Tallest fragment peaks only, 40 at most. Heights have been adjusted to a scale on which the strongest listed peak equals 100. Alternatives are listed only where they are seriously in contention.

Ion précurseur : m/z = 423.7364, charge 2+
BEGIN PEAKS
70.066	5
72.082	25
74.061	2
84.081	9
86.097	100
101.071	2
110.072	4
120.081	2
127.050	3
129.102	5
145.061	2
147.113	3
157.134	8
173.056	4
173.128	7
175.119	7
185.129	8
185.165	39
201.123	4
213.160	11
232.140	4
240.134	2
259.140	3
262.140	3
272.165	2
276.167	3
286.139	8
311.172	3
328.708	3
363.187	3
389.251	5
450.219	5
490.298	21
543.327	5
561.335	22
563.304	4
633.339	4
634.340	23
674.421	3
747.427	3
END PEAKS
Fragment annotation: immonium T (74.061); immonium L/I (86.097); a2 (145.061); int(LA-CO) (157.134); b2 (173.056); y1 (175.119); int(LA) (185.129); y2-NH3 (259.140); y5-H2O++ (272.165); y2 (276.167); b3 (286.139); y6-H2O++ (328.708); y3 (389.251); y4 (490.298); y5-H2O (543.327); y5 (561.335); y6 (674.421)
Best hit: GDLATITR [99%]
Mods: none
Precursor mass error: -2.9 ppm
Cleavages seen: 6 of 7
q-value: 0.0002
Source protein: Acetolactate synthase (Pden_2169, A1B417)
Organism: Paracoccus denitrificans
Stretches of unproven order: G1-D2
Likely also present: VIALSTDK (2+, m/z 423.75): y1 (147.113); b2 (213.160); y2 (262.140); y3 (363.187); y4 (450.219); y5 (563.304); y6 (634.340); y7 (747.427)

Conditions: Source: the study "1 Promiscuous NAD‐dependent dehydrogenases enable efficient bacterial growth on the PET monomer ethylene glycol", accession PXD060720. organism=Paracoccus denitrificans SD1. The sample: material: cells. Proteins were digested with trypsin. Recorded with HCD fragmentation (instrument: Orbitrap Exploris 480).